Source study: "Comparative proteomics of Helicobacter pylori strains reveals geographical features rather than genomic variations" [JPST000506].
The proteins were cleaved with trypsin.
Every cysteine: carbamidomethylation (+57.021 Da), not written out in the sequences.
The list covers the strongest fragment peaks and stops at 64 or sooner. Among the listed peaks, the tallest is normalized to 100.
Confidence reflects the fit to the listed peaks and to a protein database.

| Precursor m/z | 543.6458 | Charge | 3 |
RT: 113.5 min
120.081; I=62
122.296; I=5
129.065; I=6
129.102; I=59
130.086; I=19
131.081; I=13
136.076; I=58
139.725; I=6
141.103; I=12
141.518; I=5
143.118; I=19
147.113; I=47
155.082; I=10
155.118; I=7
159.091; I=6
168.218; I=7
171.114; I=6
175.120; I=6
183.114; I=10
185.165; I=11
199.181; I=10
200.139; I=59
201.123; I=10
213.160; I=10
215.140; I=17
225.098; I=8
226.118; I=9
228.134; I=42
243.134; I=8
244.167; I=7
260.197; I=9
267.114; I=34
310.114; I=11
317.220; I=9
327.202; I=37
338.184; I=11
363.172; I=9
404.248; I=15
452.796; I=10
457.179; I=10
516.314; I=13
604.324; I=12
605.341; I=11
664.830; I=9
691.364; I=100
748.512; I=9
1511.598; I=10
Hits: {"NLVILSGAGISAESGIK": 0.99}
Mods: none
Mass error: +0.7 ppm
Matched intensity: 47%
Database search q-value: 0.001
Assignments:
- y1-H2O, 129.102
- y1-NH3, 130.086
- y1, 147.113
- a2, 200.139
- b2, 228.134
- y2, 260.197
- y3, 317.220
- b3, 327.202
- y4, 404.248
- y6, 604.324
- y7, 691.364